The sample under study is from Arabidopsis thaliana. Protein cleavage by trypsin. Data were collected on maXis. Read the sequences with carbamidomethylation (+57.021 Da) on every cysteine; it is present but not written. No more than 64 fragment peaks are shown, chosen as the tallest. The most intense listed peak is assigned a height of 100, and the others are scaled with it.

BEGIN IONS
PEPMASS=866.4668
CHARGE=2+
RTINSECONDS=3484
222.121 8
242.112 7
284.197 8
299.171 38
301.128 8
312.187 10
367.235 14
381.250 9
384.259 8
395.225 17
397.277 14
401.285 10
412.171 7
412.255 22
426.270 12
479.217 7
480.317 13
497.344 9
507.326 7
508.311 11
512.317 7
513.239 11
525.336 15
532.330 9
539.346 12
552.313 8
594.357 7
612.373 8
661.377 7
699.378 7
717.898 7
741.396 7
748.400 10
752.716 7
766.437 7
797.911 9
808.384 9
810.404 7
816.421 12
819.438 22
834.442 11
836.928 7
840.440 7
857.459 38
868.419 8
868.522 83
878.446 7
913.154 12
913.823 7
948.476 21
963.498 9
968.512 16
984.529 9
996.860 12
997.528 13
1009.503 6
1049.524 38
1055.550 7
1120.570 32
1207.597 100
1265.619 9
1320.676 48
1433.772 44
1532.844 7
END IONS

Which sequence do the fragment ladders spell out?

The precursor appears at m/z 866.4668 with charge 2+; its neutral mass is 1730.919 Da.

We read the y series from the C-terminus, starting from water plus a proton (19.018):
y? 401.285: +382.267 = a gap, not read here
y? 532.330: +131.045 = M
y? 661.377: +129.047 = E
y? 748.400: +87.023 = S
y? 819.438: +71.038 = A
y? 948.476: +129.038 = E
y? 1049.524: +101.048 = T
y? 1120.570: +71.046 = A
y? 1207.597: +87.027 = S
y? 1320.676: +113.079 = L/I
y? 1433.772: +113.096 = L/I
y? 1532.844: +99.072 = V
Final y -> MH+: 199.08 = maybe A + Q; order not shown

b series, read from the N-terminus, starting from a proton (1.007):
b? 299.171: +298.164 = a gap, not read here
b? 412.255: +113.084 = L/I
b? 525.336: +113.081 = L/I
b? 612.373: +87.037 = S
b? 984.529: +372.156 = maybe W + W

What the steps support is [199.08 Da]VLLSATEASEM[382.267 Da]; they leave the rest open. Mass does not tell L from I, so L stands for either.

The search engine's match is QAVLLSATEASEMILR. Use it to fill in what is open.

- QA: calculated 199.096, observed 199.08
- ILR: calculated 382.269, observed 382.267
The peptide's calculated mass is 1730.924 Da.

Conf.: almost certain, 99%
Peak assignments: 284.197 internal-AVL | 299.171 b(3) | 384.259 y(3)-NH3 | 395.225 b(4)-NH3 | 401.285 y(3) | 412.255 b(4) | 497.344 a(5) | 507.326 b(5)-H2O | 508.311 b(5)-NH3 | 525.336 b(5) | 532.330 y(4) | 594.357 b(6)-H2O | 612.373 b(6) | 661.377 y(5) | 748.400 y(6) | 766.437 b(8)-H2O | 819.438 y(7) | 857.459 parent-H2O++ | 948.476 y(8) | 984.529 b(10) | 1049.524 y(9) | 1120.570 y(10) | 1207.597 y(11) | 1320.676 y(12) | 1433.772 y(13) | 1532.844 y(14)